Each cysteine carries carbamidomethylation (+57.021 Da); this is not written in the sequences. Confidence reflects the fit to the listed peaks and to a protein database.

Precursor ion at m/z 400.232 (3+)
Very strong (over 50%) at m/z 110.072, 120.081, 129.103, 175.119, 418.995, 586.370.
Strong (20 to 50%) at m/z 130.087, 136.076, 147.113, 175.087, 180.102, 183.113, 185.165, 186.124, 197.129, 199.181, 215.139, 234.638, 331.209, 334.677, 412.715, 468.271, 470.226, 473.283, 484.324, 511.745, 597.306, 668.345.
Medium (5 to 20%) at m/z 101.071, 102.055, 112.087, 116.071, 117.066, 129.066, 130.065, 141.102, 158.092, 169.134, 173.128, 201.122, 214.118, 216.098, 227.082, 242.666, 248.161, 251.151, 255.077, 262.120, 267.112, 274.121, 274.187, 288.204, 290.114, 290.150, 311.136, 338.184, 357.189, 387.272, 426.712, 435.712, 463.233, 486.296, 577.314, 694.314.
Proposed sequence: NNVHHLPVLR [90%]
Modified residues: none; Calculated mass: 1197.6731 Da; Share of listed intensity explained: 17%; Backbone bonds with an ion: 4 of 9; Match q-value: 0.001; Observed mass: 1197.674 Da; Residues whose order the peaks leave open: N1-L6
Annotation: 175.119 y(1) +R; 288.204 y(2) +L; 387.272 y(3) +V; 484.324 y(4) +P; 242.666 y(4)^2; 158.092 y(1)-17; 311.136 b(3)-17; 110.072 H immonium; 112.087 R-17 immonium

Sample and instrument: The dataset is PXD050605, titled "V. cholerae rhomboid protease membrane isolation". The specimen is from Vibrio cholerae O1 biovar El Tor str. N16961. Conditions of this sample: strain: N16961; material: membrane fraction; fraction: gel band 10. The proteins had been digested by trypsin. Spectrometer: Orbitrap Fusion Lumos.